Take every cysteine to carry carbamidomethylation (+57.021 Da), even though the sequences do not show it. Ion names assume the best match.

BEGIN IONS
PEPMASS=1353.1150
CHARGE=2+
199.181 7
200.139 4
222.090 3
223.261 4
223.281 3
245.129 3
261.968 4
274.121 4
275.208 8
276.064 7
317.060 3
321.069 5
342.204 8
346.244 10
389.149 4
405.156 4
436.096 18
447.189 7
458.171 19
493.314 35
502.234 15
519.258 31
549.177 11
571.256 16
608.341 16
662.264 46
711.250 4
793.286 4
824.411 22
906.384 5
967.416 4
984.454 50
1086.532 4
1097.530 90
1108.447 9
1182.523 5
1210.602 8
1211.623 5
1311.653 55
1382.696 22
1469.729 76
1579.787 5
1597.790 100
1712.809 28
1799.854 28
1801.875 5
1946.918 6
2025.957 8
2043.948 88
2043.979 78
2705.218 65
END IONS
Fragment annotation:
- 275.208: y2 +KK
- 346.244: y3 +A
- 493.314: y4 +F
- 608.341: y5 +D
- 824.411: y7 +SE
- 984.454: y8 +C
- 1097.530: y9 +L
- 1210.602: y10 +I
- 1311.653: y11 +T
- 1382.696: y12 +A
- 1469.729: y13 +S
- 1597.790: y15 +GA
- 1712.809: y16 +D
- 1799.854: y17 +S
- 1946.918: y18 +F
- 2043.979: y19 +P
- 1182.523: y21 2+ +CC
- 342.204: b3 +LLD
- 502.234: b4 +C
- 662.264: b5 +C
- 906.384: b7 +PF
- 1108.447: b9 +SD
- 967.416: y8-NH3
- 1579.787: y15-H2O
- 2025.957: y19-H2O
- 199.181: a2
- 2705.218: precursor
- 200.139: internal AK
- 245.129: internal PF
- 274.121: internal LC
- 276.064: internal DC
- 321.069: internal CC
- 389.149: internal LDC
- 405.156: internal CPF
- 436.096: internal DCC
- 447.189: internal PFSD
- 549.177: internal LDCC
Putative peptide: LLDCCPFSDGASATILCSEDFAKK (prob. 0.99)
Calculated monoisotopic mass: 2704.2183 Da
Share of listed intensity explained: 82%
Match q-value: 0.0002
Protein: Acetoacetyl-CoA thiolase (NVIE_020330, A0A060HM92)
Residues: 204-227
Protein's organism: Nitrososphaera viennensis
Precursor neutral mass: 2704.215 Da

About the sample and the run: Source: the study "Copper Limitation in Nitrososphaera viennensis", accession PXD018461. The sample was obtained from Nitrososphaera viennensis EN76. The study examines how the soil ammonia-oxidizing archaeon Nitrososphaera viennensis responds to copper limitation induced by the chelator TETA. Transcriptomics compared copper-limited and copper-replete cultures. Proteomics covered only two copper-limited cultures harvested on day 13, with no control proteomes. The sample: strain: EN76; material: cells; treatment: copper limitation (TETA chelator); time: 13 days; extract: TRIzol protein extract. Digested with trypsin. Spectrometer: Q Exactive Plus. These are deconvoluted peaks, so an ion of higher charge, the precursor included, can appear at its 1+ m/z.